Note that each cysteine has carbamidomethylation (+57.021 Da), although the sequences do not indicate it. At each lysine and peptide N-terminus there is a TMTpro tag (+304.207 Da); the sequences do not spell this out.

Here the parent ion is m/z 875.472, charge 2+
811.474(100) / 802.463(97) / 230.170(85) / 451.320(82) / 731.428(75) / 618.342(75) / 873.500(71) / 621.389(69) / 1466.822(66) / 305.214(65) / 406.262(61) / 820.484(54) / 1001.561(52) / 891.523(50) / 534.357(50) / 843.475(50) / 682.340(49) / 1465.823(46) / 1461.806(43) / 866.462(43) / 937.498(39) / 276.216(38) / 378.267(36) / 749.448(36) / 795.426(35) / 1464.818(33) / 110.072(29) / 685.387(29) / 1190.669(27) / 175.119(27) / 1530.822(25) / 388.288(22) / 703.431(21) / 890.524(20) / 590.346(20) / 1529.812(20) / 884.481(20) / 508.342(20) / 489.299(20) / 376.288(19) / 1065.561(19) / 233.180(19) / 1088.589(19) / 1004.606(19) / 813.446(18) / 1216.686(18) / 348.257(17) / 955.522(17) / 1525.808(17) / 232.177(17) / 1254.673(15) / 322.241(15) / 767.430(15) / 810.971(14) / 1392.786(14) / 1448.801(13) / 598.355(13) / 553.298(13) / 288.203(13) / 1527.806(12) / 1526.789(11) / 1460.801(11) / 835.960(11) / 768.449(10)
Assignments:
451.320,y(1) +K
598.355,y(2) +M(ox)
685.387,y(3) +S
813.446,y(4) +Q
884.481,y(5) +A
955.522,y(6) +A
406.262,b(1) +T
553.298,b(2) +M(ox)
682.340,b(3) +E
795.426,b(4) +L
866.462,b(5) +A
937.498,b(6) +A
1065.561,b(7) +Q
534.357,y(2)-CH4SO
621.389,y(3)-CH4SO
749.448,y(4)-CH4SO
820.484,y(5)-CH4SO
891.523,y(6)-CH4SO
1004.606,y(7)-CH4SO
489.299,b(2)-CH4SO
618.342,b(3)-CH4SO
731.428,b(4)-CH4SO
802.463,b(5)-CH4SO
873.500,b(6)-CH4SO
1001.561,b(7)-CH4SO
1088.589,b(8)-CH4SO
378.267,a(1)
767.430,a(4)
843.475,precursor-CH4SO++
305.214,whole tag
Likeliest peptide: TM(ox)ELAAQSM(ox)K
Confidence: 99%
Next best: nothing close
PTMs: oxidation on M2 and oxidation on M9; Monoisotopic mass: 1748.9298 Da; Matched intensity: 59%; Backbone bonds with an ion: 9 of 9; Organism: Homo sapiens; Neutral mass: 1748.929 Da

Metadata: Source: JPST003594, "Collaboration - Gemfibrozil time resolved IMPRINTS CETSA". The sample was taken from Homo sapiens. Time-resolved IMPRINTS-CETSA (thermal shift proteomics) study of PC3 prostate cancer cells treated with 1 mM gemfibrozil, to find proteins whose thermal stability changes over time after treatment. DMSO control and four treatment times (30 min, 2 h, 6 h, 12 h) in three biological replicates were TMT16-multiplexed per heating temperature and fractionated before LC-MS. Sample details: strain: PC3; fraction: 8. Proteolytic enzyme: trypsin. The instrument was Q Exactive, and the fragmentation method was HCD.